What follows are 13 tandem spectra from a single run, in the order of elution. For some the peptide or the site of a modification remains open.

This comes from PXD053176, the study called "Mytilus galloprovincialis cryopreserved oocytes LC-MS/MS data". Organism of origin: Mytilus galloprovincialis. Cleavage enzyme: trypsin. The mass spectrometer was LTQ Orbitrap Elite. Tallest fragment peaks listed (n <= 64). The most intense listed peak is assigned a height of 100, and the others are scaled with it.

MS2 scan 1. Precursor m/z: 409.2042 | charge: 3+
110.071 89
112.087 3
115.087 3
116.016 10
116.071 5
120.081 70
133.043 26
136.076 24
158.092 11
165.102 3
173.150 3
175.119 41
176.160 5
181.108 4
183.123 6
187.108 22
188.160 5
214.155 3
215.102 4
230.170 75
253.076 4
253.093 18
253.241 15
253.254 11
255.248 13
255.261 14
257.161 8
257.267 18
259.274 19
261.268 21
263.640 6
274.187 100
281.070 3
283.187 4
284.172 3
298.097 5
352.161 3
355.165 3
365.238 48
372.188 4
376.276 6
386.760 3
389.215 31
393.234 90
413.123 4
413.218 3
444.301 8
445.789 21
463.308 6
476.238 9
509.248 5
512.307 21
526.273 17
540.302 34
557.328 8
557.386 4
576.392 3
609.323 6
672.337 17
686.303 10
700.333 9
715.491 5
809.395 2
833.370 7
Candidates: not identified
Precursor neutral mass: 1224.591 Da

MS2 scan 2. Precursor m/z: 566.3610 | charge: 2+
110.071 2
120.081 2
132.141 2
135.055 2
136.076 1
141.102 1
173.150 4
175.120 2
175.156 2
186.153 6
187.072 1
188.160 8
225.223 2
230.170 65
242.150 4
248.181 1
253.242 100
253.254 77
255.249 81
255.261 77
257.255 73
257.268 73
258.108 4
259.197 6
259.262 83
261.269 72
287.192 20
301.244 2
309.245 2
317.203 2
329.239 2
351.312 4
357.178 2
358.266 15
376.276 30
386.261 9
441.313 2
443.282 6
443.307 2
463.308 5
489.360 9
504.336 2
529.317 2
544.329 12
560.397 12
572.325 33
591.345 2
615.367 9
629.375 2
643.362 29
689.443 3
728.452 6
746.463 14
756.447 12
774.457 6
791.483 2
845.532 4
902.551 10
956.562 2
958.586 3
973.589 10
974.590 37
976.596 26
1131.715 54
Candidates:
1. (tmt)-GVGEAIK(tmt) | 90%
Error: +0.8 ppm
Precursor neutral mass: 1130.707 Da
Interpreted peaks:
  230.170 tag ion
  259.197 a1
  287.192 b1
  358.266 a2
  376.276 y1
  386.261 b2
  443.282 b3
  489.360 y2
  544.329 a4
  560.397 y3
  572.325 b4
  615.367 a5
  643.362 b5
  689.443 y4
  728.452 y5-H2O
  746.463 y5
  756.447 b6
  845.532 y6
  1131.715 parent

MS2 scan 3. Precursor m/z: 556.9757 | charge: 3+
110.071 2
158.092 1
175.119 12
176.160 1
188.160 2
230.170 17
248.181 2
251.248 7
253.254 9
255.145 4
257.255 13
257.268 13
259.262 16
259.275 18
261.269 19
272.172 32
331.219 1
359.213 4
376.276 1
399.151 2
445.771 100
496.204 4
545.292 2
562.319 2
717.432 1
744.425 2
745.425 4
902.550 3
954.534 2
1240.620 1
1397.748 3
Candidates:
1. (tmt)-EWK(tmt)PPADDPR | 90%
Error: +0.9 ppm
Precursor neutral mass: 1667.905 Da
Interpreted peaks:
  158.092 y1-NH3
  175.119 y1
  230.170 tag ion
  255.145 y2-NH3
  272.172 y2
  331.219 a1
  359.213 b1
  399.151 int(PADD)
  496.204 int(PPADD)
  545.292 b2
  902.550 b3
  1397.748 b8

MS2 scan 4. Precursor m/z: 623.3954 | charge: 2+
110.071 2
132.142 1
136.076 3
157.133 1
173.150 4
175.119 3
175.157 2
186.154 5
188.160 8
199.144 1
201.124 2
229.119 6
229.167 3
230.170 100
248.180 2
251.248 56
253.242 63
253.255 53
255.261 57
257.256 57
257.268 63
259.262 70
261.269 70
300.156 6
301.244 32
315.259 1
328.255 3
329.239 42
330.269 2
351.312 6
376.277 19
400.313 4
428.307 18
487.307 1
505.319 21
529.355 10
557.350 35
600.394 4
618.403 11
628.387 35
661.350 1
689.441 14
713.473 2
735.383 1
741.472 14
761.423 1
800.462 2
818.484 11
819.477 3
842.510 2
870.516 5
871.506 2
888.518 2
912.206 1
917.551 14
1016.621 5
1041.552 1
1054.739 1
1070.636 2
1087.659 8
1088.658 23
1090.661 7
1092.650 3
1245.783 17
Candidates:
1. (tmt)-VLDAIEK(tmt) | 35%
2. (tmt)-VIDAIEK(tmt) | 35%
I/L variants: identical fragment masses.
Precursor neutral mass: 1244.776 Da
Interpreted peaks, assuming the first:
  230.170 tag ion
  300.156 int(LDA)
  301.244 a1
  329.239 b1
  376.277 y1
  487.307 y2-H2O
  505.319 y2
  529.355 a3
  557.350 b3
  600.394 y3-H2O
  618.403 y3
  628.387 b4
  689.441 y4
  713.473 a5
  741.472 b5
  870.516 b6
  917.551 y6
  1245.783 parent

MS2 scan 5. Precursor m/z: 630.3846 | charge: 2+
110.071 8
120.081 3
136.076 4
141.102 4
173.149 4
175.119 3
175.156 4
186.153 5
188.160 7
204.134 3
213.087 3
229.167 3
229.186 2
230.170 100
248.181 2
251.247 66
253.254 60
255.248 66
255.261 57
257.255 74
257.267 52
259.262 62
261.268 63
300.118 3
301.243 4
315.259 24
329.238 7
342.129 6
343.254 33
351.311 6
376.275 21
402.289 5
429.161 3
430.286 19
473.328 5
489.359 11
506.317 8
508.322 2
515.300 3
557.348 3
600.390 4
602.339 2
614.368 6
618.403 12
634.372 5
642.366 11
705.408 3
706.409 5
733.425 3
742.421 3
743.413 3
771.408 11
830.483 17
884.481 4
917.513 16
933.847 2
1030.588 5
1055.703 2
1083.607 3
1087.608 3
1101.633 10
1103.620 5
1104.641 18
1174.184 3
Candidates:
1. (tmt)-LSPDELK(tmt) | 90%
Error: +0.6 ppm
Precursor neutral mass: 1258.755 Da
Interpreted peaks:
  230.170 tag ion
  315.259 a1
  343.254 b1
  376.275 y1
  402.289 a2
  430.286 b2
  489.359 y2
  600.390 y3-H2O
  614.368 a4
  618.403 y3
  642.366 b4
  733.425 y4
  743.413 a5
  771.408 b5
  830.483 y5
  917.513 y6

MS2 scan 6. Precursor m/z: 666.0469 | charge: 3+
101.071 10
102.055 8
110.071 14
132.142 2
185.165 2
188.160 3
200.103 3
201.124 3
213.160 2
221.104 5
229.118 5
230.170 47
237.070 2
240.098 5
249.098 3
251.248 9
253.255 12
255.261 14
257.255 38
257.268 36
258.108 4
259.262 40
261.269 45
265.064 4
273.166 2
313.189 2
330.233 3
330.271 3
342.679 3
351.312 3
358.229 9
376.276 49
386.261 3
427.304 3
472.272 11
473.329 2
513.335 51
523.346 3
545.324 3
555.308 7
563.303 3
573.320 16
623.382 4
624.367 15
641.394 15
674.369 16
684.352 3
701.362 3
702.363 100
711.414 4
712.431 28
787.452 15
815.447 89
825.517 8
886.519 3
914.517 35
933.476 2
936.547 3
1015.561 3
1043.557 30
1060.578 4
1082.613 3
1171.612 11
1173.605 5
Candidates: not identified
Precursor neutral mass: 1995.119 Da

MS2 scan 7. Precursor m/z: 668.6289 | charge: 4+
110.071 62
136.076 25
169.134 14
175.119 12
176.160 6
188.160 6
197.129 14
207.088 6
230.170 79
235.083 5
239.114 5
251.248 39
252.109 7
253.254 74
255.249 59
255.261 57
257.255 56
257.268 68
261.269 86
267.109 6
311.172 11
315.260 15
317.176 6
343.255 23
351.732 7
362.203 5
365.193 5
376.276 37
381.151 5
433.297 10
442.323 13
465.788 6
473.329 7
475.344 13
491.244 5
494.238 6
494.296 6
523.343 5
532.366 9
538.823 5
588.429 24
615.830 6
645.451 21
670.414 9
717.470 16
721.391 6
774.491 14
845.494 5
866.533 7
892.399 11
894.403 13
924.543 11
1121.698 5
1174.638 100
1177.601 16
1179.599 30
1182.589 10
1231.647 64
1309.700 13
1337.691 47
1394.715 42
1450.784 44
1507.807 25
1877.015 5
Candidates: no reliable match
Precursor neutral mass: 2670.486 Da

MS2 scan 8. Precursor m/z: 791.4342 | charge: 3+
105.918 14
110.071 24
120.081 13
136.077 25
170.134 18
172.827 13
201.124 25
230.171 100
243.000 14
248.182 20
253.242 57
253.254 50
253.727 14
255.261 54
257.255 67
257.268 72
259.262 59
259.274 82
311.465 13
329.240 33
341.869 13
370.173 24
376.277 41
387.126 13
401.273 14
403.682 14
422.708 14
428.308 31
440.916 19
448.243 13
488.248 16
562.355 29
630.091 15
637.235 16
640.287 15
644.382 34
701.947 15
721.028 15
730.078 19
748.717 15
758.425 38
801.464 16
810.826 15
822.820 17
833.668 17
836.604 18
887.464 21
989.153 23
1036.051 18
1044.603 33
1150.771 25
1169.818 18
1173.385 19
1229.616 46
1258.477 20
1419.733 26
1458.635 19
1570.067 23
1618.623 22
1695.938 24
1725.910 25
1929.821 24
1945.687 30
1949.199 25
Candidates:
1. (tmt)-VVTDNEQVDVPGSQIWK(tmt) | 98%
Error: +0.8 ppm
Precursor neutral mass: 2371.281 Da
Interpreted peaks:
  230.171 tag ion
  329.240 b1
  376.277 y1
  428.308 b2
  562.355 y2
  644.382 b4
  758.425 b5
  887.464 b6
  1044.603 y7
  1229.616 b9

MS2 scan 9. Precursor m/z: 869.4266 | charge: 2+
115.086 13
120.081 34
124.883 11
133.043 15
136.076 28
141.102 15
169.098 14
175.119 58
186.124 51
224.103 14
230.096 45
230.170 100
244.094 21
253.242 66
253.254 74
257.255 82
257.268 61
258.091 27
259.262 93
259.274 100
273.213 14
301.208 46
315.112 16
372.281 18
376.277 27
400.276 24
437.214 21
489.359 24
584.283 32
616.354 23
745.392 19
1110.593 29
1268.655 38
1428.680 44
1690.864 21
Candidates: not identified
Precursor neutral mass: 1736.839 Da

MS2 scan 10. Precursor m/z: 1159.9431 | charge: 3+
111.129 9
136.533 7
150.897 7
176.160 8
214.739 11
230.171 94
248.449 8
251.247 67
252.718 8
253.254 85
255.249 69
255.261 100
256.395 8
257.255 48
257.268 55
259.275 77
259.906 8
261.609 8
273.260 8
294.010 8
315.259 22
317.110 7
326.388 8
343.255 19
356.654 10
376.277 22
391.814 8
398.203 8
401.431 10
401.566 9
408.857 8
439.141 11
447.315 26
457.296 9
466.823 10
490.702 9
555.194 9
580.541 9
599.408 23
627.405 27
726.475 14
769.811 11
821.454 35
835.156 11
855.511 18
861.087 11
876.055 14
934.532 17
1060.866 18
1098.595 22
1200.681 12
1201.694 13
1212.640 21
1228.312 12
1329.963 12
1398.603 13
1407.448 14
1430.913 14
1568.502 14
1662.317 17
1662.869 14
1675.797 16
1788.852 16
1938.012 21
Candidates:
1. (tmt)-LNGLVENENPTREQLSVYEELSGTEAK(tmt) | 90%
Error: +1.0 ppm
Precursor neutral mass: 3476.807 Da
Interpreted peaks:
  230.171 tag ion
  315.259 a1
  343.255 b1
  376.277 y1
  447.315 y2
  457.296 b2
  599.408 a4
  627.405 b4
  726.475 b5
  821.454 y6
  855.511 b6
  934.532 y7
  1098.595 b8
  1212.640 b9

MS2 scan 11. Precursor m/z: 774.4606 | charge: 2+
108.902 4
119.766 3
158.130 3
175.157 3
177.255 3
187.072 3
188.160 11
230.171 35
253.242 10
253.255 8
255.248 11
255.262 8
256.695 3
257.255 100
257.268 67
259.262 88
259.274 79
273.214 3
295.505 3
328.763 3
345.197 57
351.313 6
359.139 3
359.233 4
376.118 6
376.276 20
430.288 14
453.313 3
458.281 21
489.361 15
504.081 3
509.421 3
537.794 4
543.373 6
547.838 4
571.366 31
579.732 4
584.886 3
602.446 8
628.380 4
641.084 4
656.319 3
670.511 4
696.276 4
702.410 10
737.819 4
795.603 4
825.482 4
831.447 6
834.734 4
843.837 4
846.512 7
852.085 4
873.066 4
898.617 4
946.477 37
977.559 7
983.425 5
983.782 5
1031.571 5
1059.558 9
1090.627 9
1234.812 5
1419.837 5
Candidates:
1. (tmt)-LDLMEDILK(tmt) | 40%
2. (tmt)-LDMLEDILK(tmt) | 30%
These differ by one swap of neighbours.
Precursor neutral mass: 1546.907 Da
Interpreted peaks, assuming the first:
  230.171 tag ion
  359.233 y4++
  376.118 int(MED)
  376.276 y1
  430.288 a2
  458.281 b2
  489.361 y2
  543.373 a3
  571.366 b3
  602.446 y3
  702.410 b4
  831.447 b5
  846.512 y5
  946.477 b6
  977.559 y6
  1031.571 a7
  1059.558 b7
  1090.627 y7

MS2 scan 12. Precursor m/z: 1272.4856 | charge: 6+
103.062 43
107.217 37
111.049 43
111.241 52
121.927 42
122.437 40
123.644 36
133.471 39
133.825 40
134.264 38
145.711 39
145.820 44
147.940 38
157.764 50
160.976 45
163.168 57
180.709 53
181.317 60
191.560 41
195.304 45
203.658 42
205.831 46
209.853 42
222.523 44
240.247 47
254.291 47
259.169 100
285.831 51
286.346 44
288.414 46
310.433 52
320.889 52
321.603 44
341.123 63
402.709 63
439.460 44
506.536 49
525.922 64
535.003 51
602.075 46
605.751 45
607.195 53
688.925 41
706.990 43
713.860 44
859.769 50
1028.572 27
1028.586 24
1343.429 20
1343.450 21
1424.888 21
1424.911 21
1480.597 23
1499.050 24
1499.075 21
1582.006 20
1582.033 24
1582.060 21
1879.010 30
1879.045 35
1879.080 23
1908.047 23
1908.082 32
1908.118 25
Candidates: unidentified
Precursor neutral mass: 7628.870 Da

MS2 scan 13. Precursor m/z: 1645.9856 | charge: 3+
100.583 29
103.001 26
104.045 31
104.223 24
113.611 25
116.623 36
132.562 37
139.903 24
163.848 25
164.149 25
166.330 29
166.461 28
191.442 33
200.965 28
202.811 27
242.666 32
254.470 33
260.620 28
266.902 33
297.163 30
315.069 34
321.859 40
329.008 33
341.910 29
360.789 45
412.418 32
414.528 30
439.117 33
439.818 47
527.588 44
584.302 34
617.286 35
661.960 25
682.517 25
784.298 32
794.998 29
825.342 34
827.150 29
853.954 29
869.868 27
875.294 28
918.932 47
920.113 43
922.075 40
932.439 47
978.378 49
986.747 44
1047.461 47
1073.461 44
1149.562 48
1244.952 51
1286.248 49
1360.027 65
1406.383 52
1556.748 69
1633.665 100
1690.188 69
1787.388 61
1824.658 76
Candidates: not identified
Precursor neutral mass: 4934.935 Da